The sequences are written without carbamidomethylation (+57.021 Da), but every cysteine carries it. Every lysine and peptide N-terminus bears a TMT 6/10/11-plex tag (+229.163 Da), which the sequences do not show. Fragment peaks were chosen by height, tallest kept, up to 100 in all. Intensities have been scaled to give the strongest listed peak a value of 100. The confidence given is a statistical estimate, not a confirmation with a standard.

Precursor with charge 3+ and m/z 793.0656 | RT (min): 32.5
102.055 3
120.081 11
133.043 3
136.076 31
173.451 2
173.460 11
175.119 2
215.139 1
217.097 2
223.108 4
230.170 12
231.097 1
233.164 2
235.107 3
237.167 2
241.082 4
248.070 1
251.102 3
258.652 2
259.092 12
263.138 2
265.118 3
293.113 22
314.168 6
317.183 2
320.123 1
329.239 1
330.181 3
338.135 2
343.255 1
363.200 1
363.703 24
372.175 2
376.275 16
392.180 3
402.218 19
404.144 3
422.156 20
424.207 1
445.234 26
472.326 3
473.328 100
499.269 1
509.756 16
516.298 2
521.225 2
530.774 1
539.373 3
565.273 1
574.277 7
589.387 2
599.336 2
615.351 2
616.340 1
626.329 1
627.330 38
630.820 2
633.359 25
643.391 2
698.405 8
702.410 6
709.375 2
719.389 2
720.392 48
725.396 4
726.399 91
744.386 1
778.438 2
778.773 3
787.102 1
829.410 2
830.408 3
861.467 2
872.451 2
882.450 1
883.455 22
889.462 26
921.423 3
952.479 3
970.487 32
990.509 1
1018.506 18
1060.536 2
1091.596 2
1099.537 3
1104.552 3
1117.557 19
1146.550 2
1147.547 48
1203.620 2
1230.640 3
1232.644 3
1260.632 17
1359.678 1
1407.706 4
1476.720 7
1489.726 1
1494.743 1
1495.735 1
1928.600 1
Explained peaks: [(376.275, "y1"), (473.328, "y2"), (237.167, "y2²⁺"), (633.359, "y3"), (317.183, "y3²⁺"), (720.392, "y4"), (883.455, "y5"), (970.487, "y6"), (1117.557, "y7"), (1230.640, "y8"), (1359.678, "y9"), (402.218, "b2"), (499.269, "b3"), (627.330, "b4"), (726.399, "b5"), (889.462, "b6"), (1018.506, "b7"), (1147.547, "b8"), (1260.632, "b9"), (1407.706, "b10"), (1494.743, "b11"), (615.351, "y3-H2O"), (952.479, "y6-H2O"), (1099.537, "y7-H2O"), (709.375, "b5-NH3"), (1476.720, "b11-H2O"), (599.336, "a4"), (698.405, "a5"), (861.467, "a6"), (990.509, "a7"), (1232.644, "a9"), (217.097, "internal-FS-H2O"), (223.108, "internal-SY-CO"), (231.097, "internal-EE-CO"), (235.107, "internal-FS"), (241.082, "internal-EE-H2O"), (248.070, "internal-SC"), (251.102, "internal-SY"), (259.092, "internal-EE"), (263.138, "internal-VY"), (265.118, "internal-YE-CO"), (293.113, "internal-YE"), (320.123, "internal-SYS-H2O"), (338.135, "internal-SYS"), (372.175, "internal-EEL"), (392.180, "internal-VYE"), (404.144, "internal-YEE-H2O"), (422.156, "internal-YEE"), (521.225, "internal-VYEE"), (102.055, "imm. E"), (120.081, "imm. F"), (133.043, "imm. C(cam)"), (136.076, "imm. Y"), (230.170, "cleaved tag"), (1495.735, "b11 M+1")]
First choice: GDPQVYEELFSYSCPK (99%)
Mods: only the fixed ones
Formula: C102[13C]8H163N21[15N]2O33S
Bond coverage: 14 of 15
Protein: Eukaryotic translation initiation factor 3 subunit L (EIF3L, Q9Y262)
Position in protein: 404-419
Protein's organism: Homo sapiens
Order taken from the database: G1-D2

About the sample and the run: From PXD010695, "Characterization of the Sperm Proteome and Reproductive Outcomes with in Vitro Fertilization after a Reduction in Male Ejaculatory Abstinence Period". The sample originates from Homo sapiens. Sample conditions: material: sperm from semen; clinical group: normal. Protease for the digest: trypsin. Precursors were fragmented using HCD; instrument: Orbitrap Fusion.